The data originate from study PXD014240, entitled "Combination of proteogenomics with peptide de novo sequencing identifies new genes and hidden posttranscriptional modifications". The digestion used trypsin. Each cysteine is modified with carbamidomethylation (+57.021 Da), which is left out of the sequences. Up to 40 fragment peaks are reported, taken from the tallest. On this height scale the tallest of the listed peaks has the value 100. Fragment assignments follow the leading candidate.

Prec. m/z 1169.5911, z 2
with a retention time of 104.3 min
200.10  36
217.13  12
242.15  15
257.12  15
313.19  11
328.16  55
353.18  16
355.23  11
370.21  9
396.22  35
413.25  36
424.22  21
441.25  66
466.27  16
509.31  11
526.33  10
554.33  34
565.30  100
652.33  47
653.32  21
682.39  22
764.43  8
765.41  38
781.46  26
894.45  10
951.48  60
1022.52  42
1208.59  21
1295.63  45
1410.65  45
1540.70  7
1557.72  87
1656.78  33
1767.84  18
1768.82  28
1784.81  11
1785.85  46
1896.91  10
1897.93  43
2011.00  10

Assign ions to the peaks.
565.30	y5
1557.72	y14
441.25	b5
951.48	y9
328.16	b4
652.33	y6
1295.63	y12
1410.65	y13
1897.93	y17
1022.52	y10
765.41	y7
200.10	b3
413.25	a5
554.33	b6
1656.78	y15
781.46	b8
682.39	b7
424.22	b5-NH3
1208.59	y11
1767.84	y16-NH3
242.15	int QI
257.12	int GAQ
313.19	int AQI
355.23	int QII
2011.00	y18
894.45	y8
526.33	a6
370.21	int GAQI
764.43	b8-NH3
1540.70	y14-NH3

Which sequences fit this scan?
AGAQIIQVFDSWAGELSPSSFK 99%

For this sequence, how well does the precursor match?
Error +1.5 ppm vs. calculated m/z 1169.5893.